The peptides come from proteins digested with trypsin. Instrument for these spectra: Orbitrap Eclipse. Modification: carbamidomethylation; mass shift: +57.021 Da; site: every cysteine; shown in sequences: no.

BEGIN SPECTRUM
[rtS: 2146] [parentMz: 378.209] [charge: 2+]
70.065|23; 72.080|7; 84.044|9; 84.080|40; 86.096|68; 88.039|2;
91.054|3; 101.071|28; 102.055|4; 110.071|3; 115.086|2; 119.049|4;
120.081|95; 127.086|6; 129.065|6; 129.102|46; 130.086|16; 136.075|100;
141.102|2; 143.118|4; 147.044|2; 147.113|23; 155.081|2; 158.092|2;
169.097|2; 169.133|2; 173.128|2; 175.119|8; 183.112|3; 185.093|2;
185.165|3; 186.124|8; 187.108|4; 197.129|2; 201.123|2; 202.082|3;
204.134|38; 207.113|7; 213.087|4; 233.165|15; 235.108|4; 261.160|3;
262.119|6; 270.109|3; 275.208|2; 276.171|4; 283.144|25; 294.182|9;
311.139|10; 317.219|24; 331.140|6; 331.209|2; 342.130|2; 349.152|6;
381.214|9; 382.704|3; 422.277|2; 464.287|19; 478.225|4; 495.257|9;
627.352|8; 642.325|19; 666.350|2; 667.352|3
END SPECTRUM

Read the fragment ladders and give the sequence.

Precursor: m/z 378.209; charge: 2+; neutral mass: 754.403 Da.

y series | from C-terminus | start H2O + H+ (19.018):
y1 147.113: +128.095 = K
y2 204.134: +57.021 = G
y3 317.219: +113.085 = L/I
y4 464.287: +147.068 = F
y5 627.352: +163.065 = Y
From the final y ion to the whole peptide (MH+): 128.06 = a gap that fits Q, or A + G (order open)

So far the sequence reads <128.06>YFLGK, with masses in place of the unread parts. Leu and Ile weigh the same, so both are written L.

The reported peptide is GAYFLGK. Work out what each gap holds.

GA weighs 128.059, for the gap of 128.06.
Its calculated mass is 754.401 Da, and the precursor gives 754.403.

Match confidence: good, 95%
Annotation: imm(K-NH3) (84.080), imm(L/I) (86.096), a2 (101.071), imm(F) (120.081), b2 (129.065), y1-H2O (129.102), y1-NH3 (130.086), imm(Y) (136.075), y1 (147.113), y2-H2O (186.124), y2-NH3 (187.108), y2 (204.134), AY-CO internal (207.113), FL-CO internal (233.165), AY internal (235.108), FL internal (261.160), YF-CO internal (283.144), YF internal (311.139), y3 (317.219), y4 (464.287), AYFL internal (495.257), y5 (627.352)